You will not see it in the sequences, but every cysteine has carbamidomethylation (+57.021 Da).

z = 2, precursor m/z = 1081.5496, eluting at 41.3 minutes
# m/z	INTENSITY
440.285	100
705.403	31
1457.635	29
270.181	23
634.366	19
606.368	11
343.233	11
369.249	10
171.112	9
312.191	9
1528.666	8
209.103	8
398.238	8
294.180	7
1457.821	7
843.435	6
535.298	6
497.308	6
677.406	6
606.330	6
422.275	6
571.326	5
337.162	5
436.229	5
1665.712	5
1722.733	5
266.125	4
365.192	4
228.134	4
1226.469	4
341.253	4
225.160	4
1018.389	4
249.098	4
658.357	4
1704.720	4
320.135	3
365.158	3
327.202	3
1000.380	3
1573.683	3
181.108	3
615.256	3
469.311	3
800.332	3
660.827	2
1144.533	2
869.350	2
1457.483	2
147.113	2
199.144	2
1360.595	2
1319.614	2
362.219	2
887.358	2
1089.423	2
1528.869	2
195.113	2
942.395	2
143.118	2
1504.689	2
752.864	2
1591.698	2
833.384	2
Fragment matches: 143.118 = a2 | 147.113 = y1 | 171.112 = b2 | 181.108 = HA-CO internal | 195.113 = PP internal | 199.144 = VV internal | 209.103 = HA internal | 228.134 = VQ internal | 266.125 = QH internal | 270.181 = b3 | 294.180 = PPV internal | 327.202 = VVQ internal | 337.162 = QHA internal | 341.253 = a4 | 343.233 = y3 | 365.192 = VQH internal | 369.249 = b4 | 398.238 = AVVQ internal | 422.275 = y4-H2O | 436.229 = VQHA internal | 440.285 = y4 | 469.311 = a5 | 497.308 = b5 | 571.326 = y5 | 606.368 = a6 | 634.366 = b6 | 658.357 = y6 | 677.406 = a7 | 705.403 = b7 | 752.864 = b15++ | 843.435 = y8
Top hit: VAVVQHAPSESVDNASMPPVK [near certain, 99%]
Modifications: none | Formula: C93H152N26O31S | Error: +0.4 ppm | Intensity explained: 69% | Bonds covered: 12 of 20 | Source protein: Collagen alpha-3(VI) chain (COL6A3, P12111) | Precursor neutral mass: 2161.085 Da | Order not shown by the fragments: V1-A2, P8-D13, N14-A15, P19-V20

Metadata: Organism(s): Homo sapiens. Conditions of this sample: clinical group: histologically normal; time: adult; material: ovary; extract: basic reversed-phase peptide fractionation; method: basic reversed-phase fractionation, LTQ Orbitrap Elite; fraction: 03. Peptides were produced with trypsin as the protease. The spectra were recorded with HCD fragmentation.